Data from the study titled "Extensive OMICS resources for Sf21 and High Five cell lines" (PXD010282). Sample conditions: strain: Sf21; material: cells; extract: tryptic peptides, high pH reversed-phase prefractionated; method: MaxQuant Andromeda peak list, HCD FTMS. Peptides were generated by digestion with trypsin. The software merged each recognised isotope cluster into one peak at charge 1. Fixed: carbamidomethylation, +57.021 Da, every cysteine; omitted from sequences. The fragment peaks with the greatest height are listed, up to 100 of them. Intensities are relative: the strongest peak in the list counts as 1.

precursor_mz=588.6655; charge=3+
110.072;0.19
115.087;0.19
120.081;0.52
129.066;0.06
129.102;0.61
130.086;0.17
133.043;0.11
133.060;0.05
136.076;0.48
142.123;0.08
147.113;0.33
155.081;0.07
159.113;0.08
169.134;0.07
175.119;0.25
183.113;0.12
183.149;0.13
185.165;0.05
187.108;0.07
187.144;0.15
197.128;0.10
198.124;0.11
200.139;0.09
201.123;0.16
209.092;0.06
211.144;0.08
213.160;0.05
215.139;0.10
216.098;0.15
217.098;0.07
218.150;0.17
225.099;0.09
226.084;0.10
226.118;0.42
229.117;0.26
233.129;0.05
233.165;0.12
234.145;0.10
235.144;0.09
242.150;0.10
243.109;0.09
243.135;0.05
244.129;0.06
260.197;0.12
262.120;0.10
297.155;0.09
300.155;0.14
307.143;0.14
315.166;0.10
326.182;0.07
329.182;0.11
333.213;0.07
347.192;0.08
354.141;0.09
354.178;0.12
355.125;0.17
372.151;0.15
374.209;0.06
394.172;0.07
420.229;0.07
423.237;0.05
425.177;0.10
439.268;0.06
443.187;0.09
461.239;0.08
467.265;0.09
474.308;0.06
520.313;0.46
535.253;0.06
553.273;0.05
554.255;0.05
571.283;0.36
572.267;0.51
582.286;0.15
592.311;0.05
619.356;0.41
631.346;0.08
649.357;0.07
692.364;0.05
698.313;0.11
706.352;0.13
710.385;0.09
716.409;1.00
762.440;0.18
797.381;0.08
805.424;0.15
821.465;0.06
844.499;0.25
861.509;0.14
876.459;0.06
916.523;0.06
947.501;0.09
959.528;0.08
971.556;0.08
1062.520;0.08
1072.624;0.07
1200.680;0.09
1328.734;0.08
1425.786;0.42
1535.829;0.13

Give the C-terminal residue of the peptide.
That is arginine (R).

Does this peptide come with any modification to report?
No, nothing to report.

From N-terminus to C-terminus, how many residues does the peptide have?
17 residues.

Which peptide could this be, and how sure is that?
LPQPGAGALDKPPVFTR (confidence 99%)

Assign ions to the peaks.
716.409 is y(6), 120.081 is F immonium, 1425.786 is y(14), 226.118 is PGA internal, 619.356 is y(5), 175.119 is y(1), 844.499 is y(7), 300.155 is ALD internal, 1535.829 is y(15)-H2O, 183.149 is a(2), 354.178 is QPGA internal, 242.150 is GAL internal, 1200.680 is y(11), 467.265 is PGAGAL internal, 211.144 is b(2), 959.528 is y(8), 1328.734 is y(13), 1072.624 is y(9), 423.237 is y(3), 692.364 is b(8)